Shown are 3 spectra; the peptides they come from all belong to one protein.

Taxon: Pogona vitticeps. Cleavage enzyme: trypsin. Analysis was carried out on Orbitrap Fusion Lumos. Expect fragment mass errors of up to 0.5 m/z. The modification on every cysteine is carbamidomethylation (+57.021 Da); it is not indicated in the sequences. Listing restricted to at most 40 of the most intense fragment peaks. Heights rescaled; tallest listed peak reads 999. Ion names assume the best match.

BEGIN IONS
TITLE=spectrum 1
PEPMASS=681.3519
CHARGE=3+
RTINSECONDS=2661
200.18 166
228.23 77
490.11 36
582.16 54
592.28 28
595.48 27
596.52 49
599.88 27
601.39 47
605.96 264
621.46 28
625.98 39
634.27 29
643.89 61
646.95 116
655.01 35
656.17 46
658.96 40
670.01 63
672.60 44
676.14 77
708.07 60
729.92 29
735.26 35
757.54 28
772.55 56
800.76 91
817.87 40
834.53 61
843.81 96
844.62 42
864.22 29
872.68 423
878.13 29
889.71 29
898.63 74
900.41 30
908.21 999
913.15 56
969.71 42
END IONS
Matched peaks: y11 2+ = 634.27, y12 2+ +F = 708.07, y14 2+ +GK = 800.76, y15 2+ +S = 843.81, y16 2+ +G = 872.68, y17 2+ +A = 908.21, y17 3+ = 605.96, a2 = 200.18
Assignment: NIAGSGKFSSDRTIAQYAR - 99%

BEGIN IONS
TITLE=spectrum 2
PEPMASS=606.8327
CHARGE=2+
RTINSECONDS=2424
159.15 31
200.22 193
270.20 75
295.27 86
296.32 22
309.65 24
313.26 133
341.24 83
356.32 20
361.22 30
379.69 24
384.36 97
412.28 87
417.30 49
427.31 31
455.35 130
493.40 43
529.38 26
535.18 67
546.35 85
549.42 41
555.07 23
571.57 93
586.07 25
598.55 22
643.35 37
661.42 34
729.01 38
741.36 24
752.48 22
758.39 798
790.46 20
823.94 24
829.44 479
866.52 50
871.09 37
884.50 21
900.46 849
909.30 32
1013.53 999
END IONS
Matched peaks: y3 +LRE = 417.30, y4 +E = 546.35, y5 +D = 661.42, y6 +P = 758.39, y6 2+ = 379.69, y7 +A = 829.44, y8 +A = 900.46, y9 +L = 1013.53, y10 2+ +K = 571.57, b2 +AK = 200.22, b3 +L = 313.26, b4 +A = 384.36, b5 +A = 455.35, y4-NH3 = 529.38, y5-H2O = 643.35, y6-NH3 = 741.36, b3-H2O = 295.27, a4 = 356.32, a5 = 427.31
Assignment: AKLAAPDELRE - 99%

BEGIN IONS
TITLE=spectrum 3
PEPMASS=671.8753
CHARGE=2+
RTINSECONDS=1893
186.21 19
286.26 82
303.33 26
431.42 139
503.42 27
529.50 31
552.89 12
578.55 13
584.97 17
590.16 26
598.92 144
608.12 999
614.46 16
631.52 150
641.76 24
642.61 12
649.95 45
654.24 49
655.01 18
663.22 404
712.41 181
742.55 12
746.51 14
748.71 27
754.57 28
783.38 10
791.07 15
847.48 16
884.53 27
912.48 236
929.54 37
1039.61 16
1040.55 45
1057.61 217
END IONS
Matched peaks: y2 +RK = 303.33, y3 +K = 431.42, y5 +AE = 631.52, y9 = 1057.61, y9 2+ = 529.50, b6 = 712.41, b8 +AE = 912.48, b9 +K = 1040.55, y9-H2O = 1039.61, a8 = 884.53, b2 or y2-NH3 = 286.26, precursor-H2O 2+ = 663.22
Assignment: [+42.0106]-SRPLTDAEKRK - 99%

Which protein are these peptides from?
Alpha-1,4 glucan phosphorylase (PYGM, A0A6J0UG01).

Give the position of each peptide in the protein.
SRPLTDAEKRK (2-12), NIAGSGKFSSDRTIAQYAR (805-823), AKLAAPDELRE (833-843).

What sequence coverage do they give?
The sequence coverage is 41 of 843 residues, equal to 5%.